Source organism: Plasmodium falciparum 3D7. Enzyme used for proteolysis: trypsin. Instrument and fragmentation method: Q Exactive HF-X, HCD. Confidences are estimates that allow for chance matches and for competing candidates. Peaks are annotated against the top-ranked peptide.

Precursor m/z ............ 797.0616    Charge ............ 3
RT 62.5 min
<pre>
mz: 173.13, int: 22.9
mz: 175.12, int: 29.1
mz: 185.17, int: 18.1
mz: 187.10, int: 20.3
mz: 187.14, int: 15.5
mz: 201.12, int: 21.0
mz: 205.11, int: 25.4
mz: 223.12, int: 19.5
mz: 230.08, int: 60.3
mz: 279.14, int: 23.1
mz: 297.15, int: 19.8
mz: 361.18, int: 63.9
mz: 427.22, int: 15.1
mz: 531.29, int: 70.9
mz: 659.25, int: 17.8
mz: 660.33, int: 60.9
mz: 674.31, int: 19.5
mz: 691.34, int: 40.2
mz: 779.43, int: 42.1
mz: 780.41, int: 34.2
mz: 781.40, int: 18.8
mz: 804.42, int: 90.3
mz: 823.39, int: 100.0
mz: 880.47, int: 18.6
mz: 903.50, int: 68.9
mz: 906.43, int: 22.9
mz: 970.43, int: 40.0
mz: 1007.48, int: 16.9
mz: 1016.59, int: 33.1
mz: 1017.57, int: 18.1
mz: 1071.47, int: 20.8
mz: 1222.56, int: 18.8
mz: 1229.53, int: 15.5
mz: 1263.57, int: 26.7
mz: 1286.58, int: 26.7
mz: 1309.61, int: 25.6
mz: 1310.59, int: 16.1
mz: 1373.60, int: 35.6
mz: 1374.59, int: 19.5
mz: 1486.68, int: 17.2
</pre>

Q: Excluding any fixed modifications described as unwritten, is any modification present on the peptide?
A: Yes, the peptide is modified: oxidation on M15.

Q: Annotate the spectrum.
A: 173.13 [internal LS-CO]; 175.12 [y1]; 201.12 [internal LS]; 361.18 [y3]; 531.29 [y5]; 660.33 [y6]; 674.31 [b6-NH3]; 691.34 [b6]; 804.42 [b7]; 823.39 [y7]; 903.50 [b8]; 906.43 [y8-CH4SO]; 970.43 [y8]; 1007.48 [y9-CH4SO]; 1016.59 [b9]; 1071.47 [y9]; 1229.53 [y11]; 1286.58 [y12]; 1309.61 [y13-CH4SO]; 1373.60 [y13]; 1486.68 [y14]

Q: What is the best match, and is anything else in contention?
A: KDLYGNIVLSGGTTM(+15.99)YEGIGER
Estimated probability: 99%

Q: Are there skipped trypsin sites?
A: Total missed: 1 (after K1).

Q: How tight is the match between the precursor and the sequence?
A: Theoretical m/z 797.0617; mass error -0.1 ppm.

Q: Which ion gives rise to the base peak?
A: At m/z 823.39: y7, corresponding to the last 7 residues (YEGIGER), charge 1+.